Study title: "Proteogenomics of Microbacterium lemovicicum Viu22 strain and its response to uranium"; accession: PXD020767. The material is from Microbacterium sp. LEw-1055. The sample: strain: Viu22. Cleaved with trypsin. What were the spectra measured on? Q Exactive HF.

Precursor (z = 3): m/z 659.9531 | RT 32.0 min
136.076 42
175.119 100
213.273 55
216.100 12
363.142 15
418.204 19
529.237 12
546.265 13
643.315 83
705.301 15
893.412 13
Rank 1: NEHNDRFGDYSPQGADR
P(correct): 90%
Competing matches: none
Mass error: +0.7 ppm | Backbone bonds with an ion: 5 of 16 | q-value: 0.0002 | Neutral mass: 1976.837 Da | Residues whose order the peaks leave open: N1-D9, Y10-S11, G14-D16
Peak assignments:
* 136.076 = imm(Y)
* 175.119 = y1
* 216.100 = a2
* 363.142 = b3-18
* 418.204 = y4
* 529.237 = y5-17
* 546.265 = y5
* 643.315 = y6
* 893.412 = y8